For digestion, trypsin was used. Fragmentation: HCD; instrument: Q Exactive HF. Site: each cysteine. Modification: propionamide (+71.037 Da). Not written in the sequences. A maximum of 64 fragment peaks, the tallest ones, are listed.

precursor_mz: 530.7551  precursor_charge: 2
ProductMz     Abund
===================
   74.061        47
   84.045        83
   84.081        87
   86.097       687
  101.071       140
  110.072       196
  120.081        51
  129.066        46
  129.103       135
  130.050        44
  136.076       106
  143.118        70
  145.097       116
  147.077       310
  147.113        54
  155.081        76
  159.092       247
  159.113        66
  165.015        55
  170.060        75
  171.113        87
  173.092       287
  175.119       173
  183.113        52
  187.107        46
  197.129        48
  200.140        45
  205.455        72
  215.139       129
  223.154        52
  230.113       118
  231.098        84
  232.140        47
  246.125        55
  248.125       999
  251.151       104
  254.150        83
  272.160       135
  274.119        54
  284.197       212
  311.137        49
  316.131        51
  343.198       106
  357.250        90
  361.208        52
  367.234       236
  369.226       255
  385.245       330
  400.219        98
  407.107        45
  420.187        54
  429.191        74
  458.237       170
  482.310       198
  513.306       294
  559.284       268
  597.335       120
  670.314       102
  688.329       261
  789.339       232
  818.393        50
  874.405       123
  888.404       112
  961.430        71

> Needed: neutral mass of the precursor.
The expression (m/z − 1.00728) × 2 evaluates to 1059.496 Da.

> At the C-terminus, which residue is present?
Arginine, written R.

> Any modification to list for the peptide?
No, none to report.

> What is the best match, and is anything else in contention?
1) VSWETPEGR, high, 99%

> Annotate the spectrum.
175.119 y1
232.140 y2
458.237 y4
559.284 y5
688.329 y6
874.405 y7
961.430 y8
187.107 b2
670.314 y6-H2O
429.191 y7-NH3^2
159.113 a2
74.061 imm(T)
84.045 imm(E-H2O)
159.092 imm(W)

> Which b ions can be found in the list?
b2.

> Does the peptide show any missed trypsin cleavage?
No site was missed.

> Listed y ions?
y1, y2, y4, y5, y6, y7 and y8.

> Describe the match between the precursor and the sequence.
The computed m/z is 530.7565; the error is therefore -2.7 ppm.